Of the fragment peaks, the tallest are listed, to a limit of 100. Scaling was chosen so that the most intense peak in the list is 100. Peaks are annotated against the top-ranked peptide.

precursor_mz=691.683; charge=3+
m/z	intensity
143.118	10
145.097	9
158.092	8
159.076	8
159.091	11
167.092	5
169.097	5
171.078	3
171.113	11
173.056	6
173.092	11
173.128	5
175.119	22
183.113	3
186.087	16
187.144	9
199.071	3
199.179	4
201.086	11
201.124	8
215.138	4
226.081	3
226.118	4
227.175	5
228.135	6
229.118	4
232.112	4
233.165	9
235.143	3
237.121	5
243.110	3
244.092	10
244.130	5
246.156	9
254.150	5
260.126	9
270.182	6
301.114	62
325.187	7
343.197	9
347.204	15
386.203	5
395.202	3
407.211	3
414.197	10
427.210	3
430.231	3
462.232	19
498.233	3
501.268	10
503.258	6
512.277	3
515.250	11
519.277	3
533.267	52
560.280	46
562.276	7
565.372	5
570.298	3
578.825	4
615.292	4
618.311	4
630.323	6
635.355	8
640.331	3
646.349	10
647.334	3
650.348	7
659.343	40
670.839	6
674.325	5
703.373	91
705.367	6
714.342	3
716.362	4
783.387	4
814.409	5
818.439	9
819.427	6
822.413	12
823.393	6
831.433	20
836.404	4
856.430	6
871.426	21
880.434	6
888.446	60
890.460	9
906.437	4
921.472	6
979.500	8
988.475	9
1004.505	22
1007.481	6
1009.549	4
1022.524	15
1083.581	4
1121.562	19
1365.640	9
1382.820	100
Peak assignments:
a2 143.118
y1-NH3 158.092
b2 171.113
y1 175.119
int. GQG 243.110
b3 270.182
y3 347.204
y8-H2O 2+ 407.211
y4 462.232
b9-NH3 2+ 503.258
y5-H2O 515.250
y5 533.267
b6 635.355
y6 646.349
y7 703.373
b13 2+ 714.342
y8-NH3 814.409
y8 831.433
y9-NH3 871.426
y9 888.446
b8 921.472
b9-H2O 1004.505
b9 1022.524
Ranking:
  VAVIHDK(carb)DTYGQGLADATR, probability 0.90
Formula: C88H141N27O31
Matched intensity: 38%
Backbone bonds with an ion: 13 of 18
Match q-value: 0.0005
Species: Pseudomonas aeruginosa
Precursor neutral mass: 2072.027 Da

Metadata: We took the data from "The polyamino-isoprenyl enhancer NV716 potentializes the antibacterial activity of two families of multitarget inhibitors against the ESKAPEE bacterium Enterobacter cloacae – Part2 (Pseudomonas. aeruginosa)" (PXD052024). The sample derives from Pseudomonas aeruginosa BWHPSA046. Sample details: strain: PAO1; material: total cell lysate; extract: streptavidin enrichment of desthiobiotin-clicked proteins. The digest was prepared with trypsin. What were the spectra measured on? Q Exactive Plus. Fragment m/z values are singly charged equivalents where a charge could be assigned, and as recorded otherwise.